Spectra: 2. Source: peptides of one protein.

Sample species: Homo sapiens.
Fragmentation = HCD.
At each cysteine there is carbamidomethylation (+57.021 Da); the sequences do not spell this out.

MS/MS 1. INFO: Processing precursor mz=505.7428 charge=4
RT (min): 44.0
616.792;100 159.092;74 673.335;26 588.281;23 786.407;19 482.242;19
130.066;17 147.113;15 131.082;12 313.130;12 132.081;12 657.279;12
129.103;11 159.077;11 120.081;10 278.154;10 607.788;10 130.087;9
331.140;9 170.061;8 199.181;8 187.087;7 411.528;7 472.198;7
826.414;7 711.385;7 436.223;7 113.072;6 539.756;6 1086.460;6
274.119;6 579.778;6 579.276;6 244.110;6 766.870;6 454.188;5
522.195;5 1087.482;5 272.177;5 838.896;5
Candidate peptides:
- GTWGSWIGPDHDKFSAMK (prob. 0.99)
Fragment annotation: {"immonium F": 120.081, "y1-H2O+": 129.103, "y1-NH3+": 130.087, "a2+": 131.082, "y1+": 147.113, "b2+": 159.077, "immonium W": 159.092, "int(WG)": 244.110, "int(SW)": 274.119, "y2+": 278.154, "int(WGS-H2O)": 313.130, "int(WGS)": 331.140, "y11+++": 411.528, "y4+": 436.223, "y8++": 482.242, "y9++": 539.756, "y10-H2O++": 579.276, "y10-H2O++ 13C": 579.778, "y10++": 588.281, "y11-H2O++": 607.788, "y11++": 616.792, "b6-H2O+": 657.279, "y12++": 673.335, "y6+": 711.385, "y7+": 826.414}

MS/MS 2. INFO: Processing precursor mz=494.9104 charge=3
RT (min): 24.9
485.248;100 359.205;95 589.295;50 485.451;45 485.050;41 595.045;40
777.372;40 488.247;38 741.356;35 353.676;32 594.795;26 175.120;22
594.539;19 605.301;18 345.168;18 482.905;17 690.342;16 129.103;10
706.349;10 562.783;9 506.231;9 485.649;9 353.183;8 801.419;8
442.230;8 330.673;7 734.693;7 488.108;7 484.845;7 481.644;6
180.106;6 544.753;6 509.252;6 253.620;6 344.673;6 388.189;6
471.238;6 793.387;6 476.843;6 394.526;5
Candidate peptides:
- KETM[+15.9949]VTSTTEPSR (prob. 0.99)
Fragment annotation: {"y1+": 175.120, "y3++": 180.106, "b4++": 253.620, "b6-H2O++": 344.673, "b6-NH3++": 345.168, "b6++": 353.676, "y3+": 359.205, "b7-H2O++": 388.189, "b4-CH4SO+": 442.230, "y4+": 488.247, "b4+": 506.231, "y5+": 589.295, "b5+": 605.301, "y6+": 690.342, "b6+": 706.349, "y7+": 777.372, "b7+": 793.387}

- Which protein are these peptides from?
  Glucosidase 2 subunit beta (PRKCSH, P14314).

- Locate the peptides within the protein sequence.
  GTWGSWIGPDHDKFSAMK (447-464), KETMVTSTTEPSR (487-499).

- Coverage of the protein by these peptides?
  31 of 528 residues covered (6%).